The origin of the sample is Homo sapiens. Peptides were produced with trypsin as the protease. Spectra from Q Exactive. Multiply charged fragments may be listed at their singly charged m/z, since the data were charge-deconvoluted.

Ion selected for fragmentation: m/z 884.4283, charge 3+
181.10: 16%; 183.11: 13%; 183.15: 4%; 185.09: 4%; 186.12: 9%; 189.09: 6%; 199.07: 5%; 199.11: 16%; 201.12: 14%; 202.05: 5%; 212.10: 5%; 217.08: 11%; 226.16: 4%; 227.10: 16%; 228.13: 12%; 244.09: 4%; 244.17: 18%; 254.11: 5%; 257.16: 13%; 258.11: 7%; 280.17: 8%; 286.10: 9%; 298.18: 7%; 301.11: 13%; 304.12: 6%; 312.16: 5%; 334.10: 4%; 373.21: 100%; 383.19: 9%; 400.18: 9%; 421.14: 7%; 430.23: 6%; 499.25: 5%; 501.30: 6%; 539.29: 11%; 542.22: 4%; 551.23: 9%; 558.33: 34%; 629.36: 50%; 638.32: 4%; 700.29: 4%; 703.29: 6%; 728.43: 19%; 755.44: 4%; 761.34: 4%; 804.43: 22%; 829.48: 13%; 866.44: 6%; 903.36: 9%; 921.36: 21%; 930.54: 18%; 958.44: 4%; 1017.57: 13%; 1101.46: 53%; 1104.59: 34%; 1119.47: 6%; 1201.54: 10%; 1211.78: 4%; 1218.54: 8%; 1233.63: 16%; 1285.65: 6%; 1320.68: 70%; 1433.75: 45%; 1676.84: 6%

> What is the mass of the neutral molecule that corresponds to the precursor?
Applying (m/z − 1.00728) × 3 yields 2650.263 Da.

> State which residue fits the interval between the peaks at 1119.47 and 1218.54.
That is a gap of 99.07, so it matches valine (V) (residue mass 99.07).

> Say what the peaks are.
181.10	internal-PT-H2O
183.11	internal-TV-H2O
186.12	internal-GK
189.09	internal-TS
199.07	internal-DT-H2O
199.11	internal-PT
201.12	internal-TV
217.08	internal-DT
226.16	internal-KP
227.10	internal-PE
228.13	b3
244.09	internal-AGD
257.16	internal-AGK
280.17	internal-PTV-H2O
286.10	internal-DTS-H2O
298.18	internal-PTV
301.11	internal-GAGD
304.12	internal-DTS
334.10	internal-DW(+31.99)
373.21	y3
400.18	b5
421.14	internal-SDW(+31.99)
501.30	y4
558.33	y5
629.36	y6
703.29	b8
728.43	y7
829.48	y8
903.36	b9-H2O
921.36	b9
930.54	y9
1017.57	y10
1101.46	b11-H2O
1104.59	y11
1119.47	b11
1218.54	b12
1233.63	y12
1320.68	y13
1433.75	y14

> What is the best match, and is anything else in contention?
VGAGDTSDW(+31.99)PTVLSESSTTVAGKPEK
Confidence: 90%

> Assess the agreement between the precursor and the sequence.
Against the calculated m/z of 884.4276, the error is +0.8 ppm.